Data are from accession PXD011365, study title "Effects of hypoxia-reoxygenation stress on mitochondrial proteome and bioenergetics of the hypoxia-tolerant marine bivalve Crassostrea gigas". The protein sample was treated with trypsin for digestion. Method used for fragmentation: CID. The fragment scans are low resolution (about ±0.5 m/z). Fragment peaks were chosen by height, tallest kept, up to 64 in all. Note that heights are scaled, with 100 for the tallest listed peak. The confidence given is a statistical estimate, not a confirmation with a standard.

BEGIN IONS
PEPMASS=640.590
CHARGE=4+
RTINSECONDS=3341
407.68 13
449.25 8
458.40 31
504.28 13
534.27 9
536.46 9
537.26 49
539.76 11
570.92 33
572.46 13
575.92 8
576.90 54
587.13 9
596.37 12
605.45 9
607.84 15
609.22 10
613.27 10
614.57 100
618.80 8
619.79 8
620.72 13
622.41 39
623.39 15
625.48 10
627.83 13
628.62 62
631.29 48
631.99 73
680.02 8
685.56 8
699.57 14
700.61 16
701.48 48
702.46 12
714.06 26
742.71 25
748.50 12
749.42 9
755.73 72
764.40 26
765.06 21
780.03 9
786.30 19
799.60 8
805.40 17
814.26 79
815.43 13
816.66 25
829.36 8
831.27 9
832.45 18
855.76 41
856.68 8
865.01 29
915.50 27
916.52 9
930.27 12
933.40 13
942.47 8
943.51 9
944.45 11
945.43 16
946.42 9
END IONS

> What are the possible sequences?
GGADEKIASLKEAGVTVTMSPAEIGK (prob. 99%)

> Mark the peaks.
614.57 y6
814.26 b17++
755.73 b16-H2O++
576.90 b18+++
701.48 y7
855.76 b18-H2O++
714.06 b15++
832.45 y8
945.43 y19++
933.40 y9
702.46 y7 13C
930.27 b19++
942.47 b10

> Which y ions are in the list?
y6, y7, y8, y9 and y19.